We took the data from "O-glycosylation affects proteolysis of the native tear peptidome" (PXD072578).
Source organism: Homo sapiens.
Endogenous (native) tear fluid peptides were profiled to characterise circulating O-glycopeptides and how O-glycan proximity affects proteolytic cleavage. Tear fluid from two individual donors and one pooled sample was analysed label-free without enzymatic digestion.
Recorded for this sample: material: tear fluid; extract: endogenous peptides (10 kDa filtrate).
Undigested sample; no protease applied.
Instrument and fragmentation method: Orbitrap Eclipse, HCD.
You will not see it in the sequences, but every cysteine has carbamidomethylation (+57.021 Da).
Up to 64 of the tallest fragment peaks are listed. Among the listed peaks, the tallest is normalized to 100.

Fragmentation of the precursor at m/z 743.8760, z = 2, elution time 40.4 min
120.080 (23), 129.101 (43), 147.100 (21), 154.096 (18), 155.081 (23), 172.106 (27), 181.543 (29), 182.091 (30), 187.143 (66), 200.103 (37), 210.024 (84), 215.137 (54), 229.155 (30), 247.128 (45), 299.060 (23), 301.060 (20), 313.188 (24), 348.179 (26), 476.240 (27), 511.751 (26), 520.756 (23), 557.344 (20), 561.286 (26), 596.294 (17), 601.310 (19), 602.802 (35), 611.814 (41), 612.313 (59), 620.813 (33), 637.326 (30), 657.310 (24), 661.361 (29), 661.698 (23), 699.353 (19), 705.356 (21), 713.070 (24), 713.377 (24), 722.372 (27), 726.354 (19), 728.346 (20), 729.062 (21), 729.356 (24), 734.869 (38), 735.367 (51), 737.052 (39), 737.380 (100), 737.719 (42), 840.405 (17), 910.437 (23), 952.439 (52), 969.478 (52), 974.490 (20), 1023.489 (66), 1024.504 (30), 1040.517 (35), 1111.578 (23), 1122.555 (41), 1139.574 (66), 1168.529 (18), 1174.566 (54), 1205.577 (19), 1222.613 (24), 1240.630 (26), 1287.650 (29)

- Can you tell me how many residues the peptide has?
  Number of residues: 14.

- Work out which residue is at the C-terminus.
  Aspartate [D].

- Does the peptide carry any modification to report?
  Nope.

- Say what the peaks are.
    247.128 y2
  348.179 y3
  974.490 y9
  1174.566 y11
  1287.650 y12
  200.103 b2
  313.188 b3
  969.478 b9
  1040.517 b10
  520.756 b10++
  1139.574 b11
  1240.630 b12
  620.813 b12++
  182.091 b2-H2O
  952.439 b9-NH3
  476.240 b9-H2O++
  1023.489 b10-NH3
  511.751 b10-H2O++
  1122.555 b11-NH3
  561.286 b11-H2O++
  1222.613 b12-H2O
  611.814 b12-H2O++
  612.313 b12-NH3++
  172.106 a2
  1111.578 a11
  734.869 prec-H2O++
  735.367 prec-NH3++
  187.143 int. TL-CO
  215.137 int. TL

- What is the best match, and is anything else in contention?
  #1 QAIAENRADAVTLD - 99%

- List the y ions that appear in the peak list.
  y2, y3, y9, y11 and y12.

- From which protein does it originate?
  Lactotransferrin (LTF, P02788), residues 66 to 79.

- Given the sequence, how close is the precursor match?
  Theory gives m/z 743.8784; the error is then -3.3 ppm.

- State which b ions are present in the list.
  b2, b3, b9, b10, b11 and b12.